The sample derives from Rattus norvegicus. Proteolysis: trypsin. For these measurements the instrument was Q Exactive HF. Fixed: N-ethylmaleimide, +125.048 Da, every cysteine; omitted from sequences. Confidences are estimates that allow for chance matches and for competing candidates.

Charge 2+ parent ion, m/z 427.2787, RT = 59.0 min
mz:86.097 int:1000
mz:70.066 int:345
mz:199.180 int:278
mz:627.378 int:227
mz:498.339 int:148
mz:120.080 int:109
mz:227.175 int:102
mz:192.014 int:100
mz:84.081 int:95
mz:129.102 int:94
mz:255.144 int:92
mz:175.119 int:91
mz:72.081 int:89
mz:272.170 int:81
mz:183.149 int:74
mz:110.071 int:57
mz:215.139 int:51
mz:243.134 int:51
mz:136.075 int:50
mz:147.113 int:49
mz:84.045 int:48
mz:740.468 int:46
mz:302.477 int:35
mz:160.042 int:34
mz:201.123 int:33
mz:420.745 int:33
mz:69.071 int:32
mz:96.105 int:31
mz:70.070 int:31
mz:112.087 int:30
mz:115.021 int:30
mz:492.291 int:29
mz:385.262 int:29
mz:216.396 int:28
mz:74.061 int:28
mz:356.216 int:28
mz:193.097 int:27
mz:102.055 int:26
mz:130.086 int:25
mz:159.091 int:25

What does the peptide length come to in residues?
Number of residues: 7.

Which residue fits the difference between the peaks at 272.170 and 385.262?
gap=113.092; residue=leucine or isoleucine (L/I); residue mass=113.084

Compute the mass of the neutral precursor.
In daltons, 852.543, from (m/z − 1.00728) × 2.

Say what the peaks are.
* 70.07 = imm. P
* 84.05 = imm. E-H2O
* 86.10 = imm. L/I
* 102.06 = imm. E
* 112.09 = imm. R-NH3
* 175.12 = y1
* 199.18 = a2
* 215.14 = int. LE-CO
* 227.18 = b2
* 243.13 = int. LE
* 255.14 = y2-NH3
* 272.17 = y2
* 356.22 = b3
* 385.26 = y3
* 498.34 = y4
* 627.38 = y5
* 740.47 = y6

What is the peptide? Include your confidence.
ILELIPR, fairly confident